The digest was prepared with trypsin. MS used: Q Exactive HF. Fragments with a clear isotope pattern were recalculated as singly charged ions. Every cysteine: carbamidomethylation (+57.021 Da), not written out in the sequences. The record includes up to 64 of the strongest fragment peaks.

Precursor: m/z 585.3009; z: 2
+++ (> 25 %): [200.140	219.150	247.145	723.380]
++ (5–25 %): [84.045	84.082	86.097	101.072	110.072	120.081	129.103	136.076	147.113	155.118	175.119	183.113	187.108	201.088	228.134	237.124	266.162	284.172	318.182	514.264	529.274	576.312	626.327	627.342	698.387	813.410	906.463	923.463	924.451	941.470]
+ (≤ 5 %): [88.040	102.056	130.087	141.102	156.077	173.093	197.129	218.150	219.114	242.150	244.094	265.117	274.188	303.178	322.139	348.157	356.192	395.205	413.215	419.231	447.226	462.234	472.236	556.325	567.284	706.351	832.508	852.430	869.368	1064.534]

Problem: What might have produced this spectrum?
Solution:
1. VFAEPPPEQR - 98%

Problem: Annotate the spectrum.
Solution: 175.12 [y1] | 303.18 [y2] | 529.27 [y4] | 626.33 [y5] | 723.38 [y6] | 852.43 [y7] | 923.46 [y8] | 462.23 [y8++] | 247.15 [b2] | 318.18 [b3] | 447.23 [b4] | 706.35 [y6-NH3] | 219.15 [a2] | 419.23 [a4] | 173.09 [int(AE-CO)] | 201.09 [int(AE)] | 219.11 [int(FA)] | 348.16 [int(FAE)] | 84.05 [imm. E-H2O] | 101.07 [imm. Q] | 102.06 [imm. E] | 120.08 [imm. F]
Likely also present: NLQDAITEHK, 2+, precursor 584.80. Ions: 147.11 [y1] | 228.13 [b2] | 284.17 [y2] | 356.19 [b3] | 413.22 [y3] | 514.26 [y4] | 698.39 [y6] | 813.41 [y7] | 941.47 [y8]